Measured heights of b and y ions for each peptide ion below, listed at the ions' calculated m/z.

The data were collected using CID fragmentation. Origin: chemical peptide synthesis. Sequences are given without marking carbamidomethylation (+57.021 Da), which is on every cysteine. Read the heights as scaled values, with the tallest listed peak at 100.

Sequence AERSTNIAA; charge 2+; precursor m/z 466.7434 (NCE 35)
161.092 ... 9 <y2>
201.087 ... 1 <b2>
274.176 ... 1 <y3>
330.159 ... 1 <b6++>
357.188 ... 2 <b3>
366.704 ... 1 <y7++>
386.701 ... 20 <b7++>
388.219 ... 1 <y4>
422.220 ... 100 <b8++>
431.225 ... 1 <y8++>
444.220 ... 2 <b4>
489.267 ... 1 <y5>
545.268 ... 1 <b5>
576.299 ... 1 <y6>
659.311 ... 4 <b6>
732.400 ... 1 <y7>
772.395 ... 29 <b7>
843.432 ... 1 <b8>

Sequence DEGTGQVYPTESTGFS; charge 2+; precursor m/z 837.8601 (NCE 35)
245.077 ... 3 <b2>
253.118 ... 2 <y2>
302.098 ... 4 <b3>
310.140 ... 2 <y3>
403.146 ... 3 <b4>
411.187 ... 4 <y4>
460.167 ... 2 <b5>
498.219 ... 8 <y5>
588.226 ... 6 <b6>
627.262 ... 12 <y6>
687.294 ... 47 <b7>
728.310 ... 40 <y7>
825.362 ... 100 <y8>
850.358 ... 41 <b8>
947.411 ... 3 <b9>
988.426 ... 61 <y9>
1048.458 ... 6 <b10>
1087.494 ... 10 <y10>
1177.501 ... 13 <b11>
1215.553 ... 1 <y11>
1264.533 ... 4 <b12>
1272.574 ... 3 <y12>
1365.580 ... 7 <b13>
1373.622 ... 1 <y13>
1422.602 ... 10 <b14>
1569.670 ... 1 <b15>

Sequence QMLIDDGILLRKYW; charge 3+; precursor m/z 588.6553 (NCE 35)
205.097 ... 4 <y1>
260.106 ... 2 <b2>
326.682 ... 1 <y4++>
368.160 ... 6 <y2>
373.190 ... 2 <b3>
383.224 ... 2 <y5++>
439.766 ... 11 <y6++>
486.274 ... 1 <b4>
496.255 ... 3 <y3>
496.308 ... 3 <y7++>
524.819 ... 32 <y8++>
582.332 ... 6 <y9++>
601.301 ... 1 <b5>
634.855 ... 1 <b11++>
639.846 ... 100 <y10++>
652.357 ... 4 <y4>
696.388 ... 66 <y11++>
716.328 ... 2 <b6>
752.930 ... 75 <y12++>
765.441 ... 6 <y5>
773.350 ... 2 <b7>
780.434 ... 10 <b13++>
818.450 ... 3 <y13++>
878.525 ... 6 <y6>
886.434 ... 1 <b8>
991.609 ... 1 <y7>
999.518 ... 1 <b9>
1048.630 ... 1 <y8>
1112.602 ... 1 <b10>
1163.657 ... 1 <y9>
1268.703 ... 1 <b11>
1278.684 ... 1 <y10>

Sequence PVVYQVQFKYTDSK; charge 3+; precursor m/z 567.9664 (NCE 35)
175.090 ... 1 <y3++>
197.128 ... 13 <b2>
225.613 ... 1 <y4++>
234.145 ... 30 <y2>
296.197 ... 7 <b3>
307.145 ... 1 <y5++>
349.172 ... 1 <y3>
371.193 ... 1 <y6++>
444.727 ... 1 <y7++>
450.219 ... 1 <y4>
459.260 ... 2 <b4>
508.756 ... 4 <y8++>
545.308 ... 2 <b9++>
558.290 ... 6 <y9++>
587.319 ... 5 <b5>
613.283 ... 8 <y5>
622.320 ... 4 <y10++>
626.840 ... 6 <b10++>
677.364 ... 2 <b11++>
686.387 ... 7 <b6>
703.851 ... 27 <y11++>
734.877 ... 55 <b12++>
741.378 ... 2 <y6>
753.385 ... 100 <y12++>
778.393 ... 1 <b13++>
802.920 ... 27 <y13++>
814.446 ... 5 <b7>
888.446 ... 4 <y7>
961.514 ... 4 <b8>
1016.505 ... 2 <y8>
1089.609 ... 2 <b9>
1115.573 ... 2 <y9>
1243.632 ... 1 <y10>
1252.672 ... 1 <b10>
1353.720 ... 1 <b11>
1406.695 ... 1 <y11>

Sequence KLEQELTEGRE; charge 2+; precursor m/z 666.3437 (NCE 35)
242.186 ... 9 <b2>
296.140 ... 1 <y5++>
304.162 ... 2 <y2>
361.183 ... 56 <y3>
371.211 ... 16 <b6++>
371.229 ... 16 <b3>
417.204 ... 1 <y7++>
481.233 ... 3 <y8++>
486.256 ... 1 <b8++>
490.226 ... 24 <y4>
499.287 ... 4 <b4>
514.767 ... 4 <b9++>
591.273 ... 67 <y5>
592.817 ... 81 <b10++>
602.296 ... 65 <y10++>
628.330 ... 13 <b5>
704.357 ... 69 <y6>
741.414 ... 17 <b6>
833.400 ... 52 <y7>
842.462 ... 12 <b7>
961.458 ... 75 <y8>
971.504 ... 36 <b8>
1028.526 ... 3 <b9>
1090.501 ... 100 <y9>
1184.627 ... 2 <b10>
1203.585 ... 70 <y10>

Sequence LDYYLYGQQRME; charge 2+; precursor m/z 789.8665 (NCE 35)
229.118 ... 1 <b2>
279.101 ... 8 <y2>
392.182 ... 12 <b3>
435.202 ... 22 <y3>
456.206 ... 1 <y7++>
512.748 ... 2 <y8++>
555.245 ... 23 <b4>
563.261 ... 29 <y4>
594.279 ... 6 <y9++>
650.820 ... 45 <b10++>
668.329 ... 37 <b5>
675.811 ... 16 <y10++>
691.319 ... 17 <y5>
733.324 ... 2 <y11++>
748.341 ... 100 <y6>
831.392 ... 39 <b6>
888.414 ... 8 <b7>
911.404 ... 98 <y7>
1016.472 ... 16 <b8>
1024.488 ... 40 <y8>
1144.531 ... 15 <b9>
1187.551 ... 13 <y9>
1300.632 ... 24 <b10>
1350.615 ... 2 <y10>
1431.673 ... 2 <b11>
1465.642 ... 1 <y11>

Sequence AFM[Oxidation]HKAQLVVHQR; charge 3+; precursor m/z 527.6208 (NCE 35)
152.092 ... 1 <y2++>
175.119 ... 7 <y1>
219.113 ... 9 <b2>
220.622 ... 11 <y3++>
252.107 ... 2 <b4++>
270.156 ... 11 <y4++>
303.178 ... 18 <y2>
316.155 ... 2 <b5++>
319.690 ... 3 <y5++>
351.673 ... 3 <b6++>
366.148 ... 6 <b3>
376.232 ... 6 <y6++>
415.703 ... 9 <b7++>
440.236 ... 68 <y3>
440.262 ... 68 <y7++>
472.245 ... 26 <b8++>
475.780 ... 19 <y8++>
521.779 ... 49 <b9++>
539.305 ... 100 <y4>
571.313 ... 17 <b10++>
608.357 ... 62 <y10++>
631.302 ... 8 <b5>
638.373 ... 50 <y5>
639.842 ... 24 <b11++>
681.875 ... 68 <y11++>
702.339 ... 4 <b6>
703.872 ... 9 <b12++>
751.457 ... 16 <y6>
755.409 ... 4 <y12++>
830.398 ... 7 <b7>
879.516 ... 7 <y7>
943.482 ... 3 <b8>
950.553 ... 5 <y8>
1042.550 ... 4 <b9>
1078.648 ... 1 <y9>
1141.619 ... 2 <b10>

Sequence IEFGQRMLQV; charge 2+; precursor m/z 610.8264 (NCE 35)
243.134 ... 14 <b2>
246.145 ... 9 <y2>
359.229 ... 4 <y3>
366.195 ... 1 <b6++>
387.718 ... 1 <y6++>
390.202 ... 3 <b3>
431.716 ... 3 <b7++>
447.224 ... 1 <b4>
488.258 ... 8 <b8++>
489.763 ... 34 <y8++>
552.287 ... 100 <b9++>
554.284 ... 4 <y9++>
575.282 ... 3 <b5>
646.370 ... 6 <y5>
731.383 ... 8 <b6>
774.429 ... 3 <y6>
831.451 ... 11 <y7>
862.424 ... 13 <b7>
975.508 ... 43 <b8>
978.519 ... 28 <y8>
1103.567 ... 1 <b9>
1107.562 ... 1 <y9>